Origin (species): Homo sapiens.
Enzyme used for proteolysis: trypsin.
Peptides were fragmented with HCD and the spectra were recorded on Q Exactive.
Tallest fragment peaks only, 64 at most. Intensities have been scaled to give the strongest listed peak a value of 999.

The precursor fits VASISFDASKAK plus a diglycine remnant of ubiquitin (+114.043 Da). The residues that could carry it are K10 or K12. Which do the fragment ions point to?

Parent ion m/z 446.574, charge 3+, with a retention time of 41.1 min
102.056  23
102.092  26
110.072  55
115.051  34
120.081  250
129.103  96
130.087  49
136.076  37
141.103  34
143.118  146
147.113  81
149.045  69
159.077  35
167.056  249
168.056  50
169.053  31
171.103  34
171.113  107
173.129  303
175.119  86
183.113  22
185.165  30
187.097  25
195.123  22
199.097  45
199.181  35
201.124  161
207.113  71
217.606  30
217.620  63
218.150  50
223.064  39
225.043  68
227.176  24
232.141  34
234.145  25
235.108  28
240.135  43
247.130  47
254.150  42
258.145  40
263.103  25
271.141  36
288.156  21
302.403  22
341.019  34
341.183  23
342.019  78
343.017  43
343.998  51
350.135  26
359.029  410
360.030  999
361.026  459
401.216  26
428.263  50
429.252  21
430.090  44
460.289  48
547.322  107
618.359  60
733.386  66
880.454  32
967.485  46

On the basis of y_1 at 147.113 and y_2 at 218.150, the site that fits is K10, not K12. The site is K10: VASISFDASK[GG]AK.

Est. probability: 0.99
What each peak is:
imm. F	120.081
y_1-H2O	129.103
y_1-NH3	130.087
a_2	143.118
y_1	147.113
b_2	171.113
y_2-NH3	201.124
y_2	218.150
b_3-H2O	240.135
b_3	258.145
int(SIS)	288.156
int(SFD)	350.135
int(ASK[GG])	401.216
y_3	460.289
y_4	547.322
y_5	618.359
y_6	733.386
y_7	880.454
y_8	967.485